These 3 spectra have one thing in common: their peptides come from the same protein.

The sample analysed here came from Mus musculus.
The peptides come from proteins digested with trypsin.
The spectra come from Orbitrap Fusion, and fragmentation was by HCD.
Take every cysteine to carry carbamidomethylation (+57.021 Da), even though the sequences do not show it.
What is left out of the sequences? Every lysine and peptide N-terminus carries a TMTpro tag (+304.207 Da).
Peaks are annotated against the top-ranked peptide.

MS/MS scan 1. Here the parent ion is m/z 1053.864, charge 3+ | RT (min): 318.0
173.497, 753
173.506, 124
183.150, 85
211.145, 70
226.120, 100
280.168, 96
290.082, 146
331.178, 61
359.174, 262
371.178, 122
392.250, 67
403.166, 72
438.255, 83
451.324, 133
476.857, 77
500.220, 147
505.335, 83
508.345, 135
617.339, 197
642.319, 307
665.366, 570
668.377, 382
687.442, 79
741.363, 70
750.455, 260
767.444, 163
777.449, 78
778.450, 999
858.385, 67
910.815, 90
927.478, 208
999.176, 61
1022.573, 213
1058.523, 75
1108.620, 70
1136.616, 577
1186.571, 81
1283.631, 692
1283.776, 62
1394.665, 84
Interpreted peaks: internal IP-CO at 183.150, internal IP at 211.145, internal QP at 226.120, internal CE at 290.082, internal PFN at 359.174, internal CIP at 371.178, b1 at 392.250, internal LCE at 403.166, y1 at 451.324, internal PLCE at 500.220, b2 at 505.335, y2 at 508.345, y9++ at 642.319, b3 at 665.366, y3 at 668.377, internal PLCELQ at 741.363, a4 at 750.455, y4 at 767.444, b4 at 778.450, y5 at 927.478, b6 at 1022.573, y6 at 1058.523, a7 at 1108.620, b7 at 1136.616, y8 at 1186.571, y9 at 1283.631, y10-NH3 at 1394.665
Putative peptide: SLCIPFNPLCELQPGAMCVCGK
Reliability: high

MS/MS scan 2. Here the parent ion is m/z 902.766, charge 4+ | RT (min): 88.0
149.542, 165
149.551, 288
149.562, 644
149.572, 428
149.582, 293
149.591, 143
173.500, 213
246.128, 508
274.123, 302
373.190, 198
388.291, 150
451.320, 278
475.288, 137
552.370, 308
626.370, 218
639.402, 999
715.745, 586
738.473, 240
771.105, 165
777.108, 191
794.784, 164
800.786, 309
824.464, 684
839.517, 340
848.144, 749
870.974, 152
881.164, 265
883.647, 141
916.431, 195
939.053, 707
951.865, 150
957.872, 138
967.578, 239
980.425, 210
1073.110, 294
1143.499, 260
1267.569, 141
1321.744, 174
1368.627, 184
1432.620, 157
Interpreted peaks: y1 at 451.320, y6-H2O++ at 475.288, y2 at 552.370, b8+++ at 626.370, y3 at 639.402, b11+++ at 715.745, y4 at 738.473, b13+++ at 777.108, b14+++ at 800.786, b15+++ at 824.464, y5 at 839.517, b16+++ at 848.144, b17+++ at 881.164, b8++ at 939.053, y6 at 967.578, b11++ at 1073.110
Putative peptide: EKTGQEYKPGNPSAAAVQTVSTK
Reliability: high

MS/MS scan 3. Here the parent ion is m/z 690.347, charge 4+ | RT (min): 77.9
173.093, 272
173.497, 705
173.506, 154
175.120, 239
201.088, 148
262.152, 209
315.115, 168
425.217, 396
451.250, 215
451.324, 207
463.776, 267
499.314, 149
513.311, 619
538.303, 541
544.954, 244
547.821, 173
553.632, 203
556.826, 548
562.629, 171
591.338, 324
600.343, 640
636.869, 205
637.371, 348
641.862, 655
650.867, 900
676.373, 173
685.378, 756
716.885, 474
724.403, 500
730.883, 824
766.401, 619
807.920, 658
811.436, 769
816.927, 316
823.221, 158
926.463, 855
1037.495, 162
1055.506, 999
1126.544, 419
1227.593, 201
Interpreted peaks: internal AT at 173.093, y1 at 175.120, internal AE at 201.088, y2 at 262.152, y3 at 425.217, b6++ at 463.776, b7++ at 513.311, y4 at 538.303, b8-H2O++ at 547.821, b8++ at 556.826, b9-H2O++ at 591.338, b9++ at 600.343, y5 at 637.371, b10-H2O++ at 641.862, b10++ at 650.867, y6 at 724.403, b11++ at 730.883, b12++ at 766.401, b13-H2O++ at 807.920, y7 at 811.436, b13++ at 816.927, y8 at 926.463, y9-H2O at 1037.495, y9 at 1055.506, y10 at 1126.544, y11 at 1227.593
Putative peptide: ERPAPAVSSTCATAEDSSVLYSR
Reliability: high

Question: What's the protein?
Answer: Bifunctional glutamate/proline--tRNA ligase (Eprs1, Q8CGC7).